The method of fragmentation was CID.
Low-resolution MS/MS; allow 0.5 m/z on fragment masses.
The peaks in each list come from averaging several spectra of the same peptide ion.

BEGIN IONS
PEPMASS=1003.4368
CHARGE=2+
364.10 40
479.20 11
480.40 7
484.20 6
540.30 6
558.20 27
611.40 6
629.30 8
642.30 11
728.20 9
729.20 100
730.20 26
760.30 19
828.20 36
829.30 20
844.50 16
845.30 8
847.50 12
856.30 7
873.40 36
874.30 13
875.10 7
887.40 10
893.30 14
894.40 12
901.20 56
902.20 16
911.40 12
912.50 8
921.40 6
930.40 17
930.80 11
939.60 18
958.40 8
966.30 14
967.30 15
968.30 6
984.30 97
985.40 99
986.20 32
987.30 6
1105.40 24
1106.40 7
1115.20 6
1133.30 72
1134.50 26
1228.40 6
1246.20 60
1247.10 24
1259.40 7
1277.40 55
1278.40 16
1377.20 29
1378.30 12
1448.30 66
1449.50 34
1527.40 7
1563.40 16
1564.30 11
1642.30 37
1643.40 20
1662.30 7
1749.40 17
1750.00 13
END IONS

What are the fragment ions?
y_3 364.10
y_4 479.20
b_5-18 540.30
b_5 558.20
b_6-18 611.40
b_6 629.30
y_5 642.30
y_6 729.20
y_6 13C 730.20
b_7 760.30
b_8-17 856.30
b_8 873.40
b_8 13C 874.30
y_8 901.20
y_8 13C 902.20
b_17(2+) or y_17-18(2+) 930.40
y_17(2+) 939.60
b_10 1105.40
b_10 13C 1106.40
y_10-18 1115.20
y_10 1133.30
y_10 13C 1134.50
y_11-18 1228.40
y_11 1246.20
y_11 13C 1247.10
b_12-18 1259.40
b_12 1277.40
b_12 13C 1278.40
y_12 1377.20
y_12 13C 1378.30
y_13 1448.30
y_13 13C 1449.50
b_14 1527.40
y_14 1563.40
y_14 13C 1564.30
y_16 1749.40

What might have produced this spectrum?
KQSVDAMLMTGDSYDC(+57.02)GK (0.99)